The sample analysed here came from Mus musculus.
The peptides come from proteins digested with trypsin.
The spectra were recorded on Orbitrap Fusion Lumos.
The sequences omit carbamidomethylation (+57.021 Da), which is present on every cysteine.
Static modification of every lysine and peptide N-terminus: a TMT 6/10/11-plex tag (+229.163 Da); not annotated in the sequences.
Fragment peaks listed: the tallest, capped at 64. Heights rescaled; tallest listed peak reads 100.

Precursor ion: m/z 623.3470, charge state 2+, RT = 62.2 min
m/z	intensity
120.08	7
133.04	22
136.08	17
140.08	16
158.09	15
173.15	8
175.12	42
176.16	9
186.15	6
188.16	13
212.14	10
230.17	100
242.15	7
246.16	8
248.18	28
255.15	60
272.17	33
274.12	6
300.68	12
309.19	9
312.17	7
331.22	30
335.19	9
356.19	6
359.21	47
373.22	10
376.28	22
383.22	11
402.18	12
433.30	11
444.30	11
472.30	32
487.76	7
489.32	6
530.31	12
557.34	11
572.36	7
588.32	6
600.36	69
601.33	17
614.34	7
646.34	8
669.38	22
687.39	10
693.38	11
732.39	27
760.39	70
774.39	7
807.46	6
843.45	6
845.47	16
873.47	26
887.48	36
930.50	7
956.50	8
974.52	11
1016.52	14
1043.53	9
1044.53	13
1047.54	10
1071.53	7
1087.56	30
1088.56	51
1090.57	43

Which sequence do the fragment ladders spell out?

The precursor, m/z 623.3470 with charge state 2+, has neutral mass 1244.679 Da.

The y ions, taken from the C-terminus, build up from water plus a proton (19.018):
y1 175.12: +156.10 = R
y2 272.17: +97.05 = P
y3 373.22: +101.05 = T
y5 646.34: +273.12 = possibly C(+57.02) + L/I, or S + W (order not shown)
y6 774.39: +128.05 = Q
y7 887.48: +113.09 = L/I
The last y ion falls 358.21 short of MH+, which corresponds to E with the terminal +229.16

b series | from N-terminus | start H+ (1.007):
b1 359.21: +358.20 = E with the terminal +229.16
b2 472.30: +113.09 = L/I
b3 600.36: +128.06 = Q
b4 760.39: +160.03 = C(+57.02)
b5 873.47: +113.08 = L/I
b6 974.52: +101.05 = T
Spacing between the final b ion and MH+ minus water: 253.16 = possibly P + R (order not shown)

The matching sequence is ELQCLTPR, which has a calculated mass of 1244.675 Da. The mass differences alone cannot distinguish L from I.

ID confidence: very high, 99%
Identified fragments: 133.04 = imm(C(cam)), 158.09 = y1-NH3, 175.12 = y1, 230.17 = intact tag, 242.15 = int LQ, 255.15 = y2-NH3, 272.17 = y2, 274.12 = int CL, 331.22 = a1, 356.19 = y3-NH3, 359.21 = b1, 373.22 = y3, 402.18 = int LQC, 444.30 = a2, 472.30 = b2, 572.36 = a3, 600.36 = b3, 614.34 = parent-H2O^2+, 646.34 = y5, 732.39 = a4, 760.39 = b4, 774.39 = y6, 845.47 = a5, 873.47 = b5, 887.48 = y7, 956.50 = b6-H2O, 974.52 = b6